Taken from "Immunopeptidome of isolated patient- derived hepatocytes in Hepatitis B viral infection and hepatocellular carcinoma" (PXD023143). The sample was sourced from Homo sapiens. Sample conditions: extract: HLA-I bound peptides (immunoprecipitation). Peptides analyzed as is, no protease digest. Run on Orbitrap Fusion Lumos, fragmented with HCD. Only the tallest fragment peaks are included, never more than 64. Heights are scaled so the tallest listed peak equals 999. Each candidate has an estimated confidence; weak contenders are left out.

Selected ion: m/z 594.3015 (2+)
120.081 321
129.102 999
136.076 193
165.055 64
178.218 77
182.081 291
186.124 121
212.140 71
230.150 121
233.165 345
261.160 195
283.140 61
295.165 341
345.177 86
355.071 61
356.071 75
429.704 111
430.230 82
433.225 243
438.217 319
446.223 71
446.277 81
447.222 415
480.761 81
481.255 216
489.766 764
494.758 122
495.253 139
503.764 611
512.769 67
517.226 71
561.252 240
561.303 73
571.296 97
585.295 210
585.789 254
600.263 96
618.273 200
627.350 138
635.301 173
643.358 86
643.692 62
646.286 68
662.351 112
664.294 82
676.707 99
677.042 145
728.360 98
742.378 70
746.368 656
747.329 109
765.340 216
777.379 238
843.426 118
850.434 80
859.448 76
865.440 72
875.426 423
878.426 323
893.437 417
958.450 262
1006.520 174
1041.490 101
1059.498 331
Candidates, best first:
1. KTDTDGKFLY - 99%
Mods: none
Formula: C54H82N12O18
Precursor mass error: +1.2 ppm
Backbone bonds with an ion: 9 of 9
Protein: Protein AMBP (AMBP, P02760)
Location: 100-109
Neutral mass: 1186.588 Da
Ion assignments:
- imm. F, 120.08
- imm. Y, 136.08
- y1, 182.08
- int(GK), 186.12
- b2-H2O, 212.14
- b2, 230.15
- int(FL-CO), 233.17
- int(FL), 261.16
- y2, 295.17
- b3, 345.18
- b8-H2O 2+, 438.22
- b4, 446.22
- int(GKFL), 446.28
- b8 2+, 447.22
- b9-H2O 2+, 494.76
- b9-NH3 2+, 495.25
- b9 2+, 503.76
- b5, 561.25
- parent-H2O 2+, 585.30
- parent-NH3 2+, 585.79
- b6-H2O, 600.26
- b6, 618.27
- y5, 627.35
- b7-H2O, 728.36
- y6, 742.38
- b7, 746.37
- y7, 843.43
- a8, 865.44
- b8-H2O, 875.43
- b8, 893.44
- y8, 958.45
- b9, 1006.52
- y9-H2O, 1041.49
- y9, 1059.50